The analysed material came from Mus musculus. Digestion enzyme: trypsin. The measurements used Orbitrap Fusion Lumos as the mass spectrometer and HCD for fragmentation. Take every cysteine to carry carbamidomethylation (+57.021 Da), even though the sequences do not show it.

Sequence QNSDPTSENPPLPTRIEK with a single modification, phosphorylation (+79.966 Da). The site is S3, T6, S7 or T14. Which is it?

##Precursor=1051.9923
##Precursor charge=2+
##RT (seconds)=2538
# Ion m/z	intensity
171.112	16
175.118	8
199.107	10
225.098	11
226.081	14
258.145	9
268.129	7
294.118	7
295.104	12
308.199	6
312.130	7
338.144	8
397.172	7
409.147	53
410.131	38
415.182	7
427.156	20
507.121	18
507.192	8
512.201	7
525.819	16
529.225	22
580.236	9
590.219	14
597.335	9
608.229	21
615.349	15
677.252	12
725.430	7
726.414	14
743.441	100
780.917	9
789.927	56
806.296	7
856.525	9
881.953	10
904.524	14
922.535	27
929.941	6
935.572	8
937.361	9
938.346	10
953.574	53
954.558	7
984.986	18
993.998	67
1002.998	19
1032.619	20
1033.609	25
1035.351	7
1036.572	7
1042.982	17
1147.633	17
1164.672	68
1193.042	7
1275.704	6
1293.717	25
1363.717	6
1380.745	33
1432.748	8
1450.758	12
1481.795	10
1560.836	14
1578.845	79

The modification sits at S3, so the peptide is QNS(+79.97)DPTSENPPLPTRIEK. There is a fit between y14++ at 789.927, y13 at 1481.795 and y14 at 1578.845 and S3, and none between y14++ at 789.927, y13 at 1481.795 and y14 at 1578.845 and T6. Ion evidence (y14++ at 789.927, y12 at 1380.745 and y14 at 1578.845) fits S3, not S7. S3 fits y6 at 743.441, y10 at 1164.672 and y14 at 1578.845; the alternative, T14, fails to.

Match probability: 0.99
Fragment ions:
internal-PT-CO: 171.11
internal-PT: 199.11
b2-H2O: 225.10
b2-NH3: 226.08
y2-H2O: 258.15
internal-PPL: 308.20
b3-H3PO4: 312.13
internal-PTSE: 415.18
b4-H3PO4: 427.16
b4-H2O: 507.12
y9++: 525.82
internal-PTSEN: 529.23
internal-PTRIE: 597.34
y6-H2O: 725.43
y6-NH3: 726.41
y6: 743.44
y14-H2O++: 780.92
y14++: 789.93
y7: 856.53
y16-H3PO4++: 881.95
b17-H3PO4++: 929.94
y8-H2O: 935.57
y8: 953.57
precursor-H3PO4++: 1003.00
y9-H2O: 1032.62
y9-NH3: 1033.61
precursor-H2O++: 1042.98
y10: 1164.67
y11-H2O: 1275.70
y11: 1293.72
y12-NH3: 1363.72
y12: 1380.75
y13: 1481.80
y14-H2O: 1560.84
y14: 1578.85